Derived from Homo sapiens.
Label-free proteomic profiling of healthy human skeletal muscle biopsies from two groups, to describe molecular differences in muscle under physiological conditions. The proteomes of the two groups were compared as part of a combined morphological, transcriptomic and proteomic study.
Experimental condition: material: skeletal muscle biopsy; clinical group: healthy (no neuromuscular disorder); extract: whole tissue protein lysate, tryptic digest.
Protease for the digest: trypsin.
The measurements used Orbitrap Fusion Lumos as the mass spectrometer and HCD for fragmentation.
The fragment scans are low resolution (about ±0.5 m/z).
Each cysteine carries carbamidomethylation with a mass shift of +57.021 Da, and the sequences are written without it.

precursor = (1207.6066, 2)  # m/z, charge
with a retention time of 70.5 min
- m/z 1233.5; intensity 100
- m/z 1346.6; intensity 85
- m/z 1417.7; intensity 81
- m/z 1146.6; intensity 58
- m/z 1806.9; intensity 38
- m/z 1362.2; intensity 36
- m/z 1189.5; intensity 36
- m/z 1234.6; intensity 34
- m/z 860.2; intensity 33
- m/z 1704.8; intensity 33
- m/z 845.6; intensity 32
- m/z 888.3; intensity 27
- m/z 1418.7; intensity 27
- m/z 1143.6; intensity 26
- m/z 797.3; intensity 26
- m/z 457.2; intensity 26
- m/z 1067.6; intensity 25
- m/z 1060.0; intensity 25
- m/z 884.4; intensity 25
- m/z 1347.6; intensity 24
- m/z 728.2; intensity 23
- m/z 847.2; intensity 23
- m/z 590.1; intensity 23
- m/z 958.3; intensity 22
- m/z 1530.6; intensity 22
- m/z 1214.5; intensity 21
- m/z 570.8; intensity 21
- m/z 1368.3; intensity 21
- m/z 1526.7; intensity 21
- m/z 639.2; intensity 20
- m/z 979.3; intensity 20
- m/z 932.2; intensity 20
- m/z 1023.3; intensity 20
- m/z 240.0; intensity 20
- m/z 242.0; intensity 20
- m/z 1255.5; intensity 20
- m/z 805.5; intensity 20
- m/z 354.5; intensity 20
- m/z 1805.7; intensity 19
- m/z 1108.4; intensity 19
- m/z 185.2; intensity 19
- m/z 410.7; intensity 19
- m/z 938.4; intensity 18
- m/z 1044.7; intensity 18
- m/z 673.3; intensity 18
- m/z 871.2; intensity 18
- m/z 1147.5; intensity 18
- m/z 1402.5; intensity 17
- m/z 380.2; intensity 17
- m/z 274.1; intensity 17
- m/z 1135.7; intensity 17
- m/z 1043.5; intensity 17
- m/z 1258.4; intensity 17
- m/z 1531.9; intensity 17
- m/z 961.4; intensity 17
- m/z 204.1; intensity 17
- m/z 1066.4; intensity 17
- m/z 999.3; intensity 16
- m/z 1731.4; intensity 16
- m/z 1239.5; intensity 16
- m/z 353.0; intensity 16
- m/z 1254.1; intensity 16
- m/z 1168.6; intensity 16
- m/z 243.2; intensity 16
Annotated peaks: 958.3 y8, 1146.6 y10 +GM, 1233.5 y11 +S, 1346.6 y12 +I, 1417.7 y13 +A, 1530.6 y14 +I, 1704.8 y16 +SS, 1023.3 y20^2, 797.3 b9, 884.4 b10 +S, 353.0 b4-NH3, 1147.5 y10+i, 1234.6 y11+i, 1347.6 y12+i, 1418.7 y13+i
Candidate: NAPSPAATSSIAISGMIADEVQQR
Match confidence: high
Modified residues: none | Monoisotopic mass: 2413.1907 Da | Precursor mass error: +3.3 ppm | Explained intensity: 36% | Bonds covered: 9 of 23 | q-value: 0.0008 | Precursor neutral mass: 2413.199 Da | Order taken from the database: N1-S4, P5-T8, G15-M16, I17-R24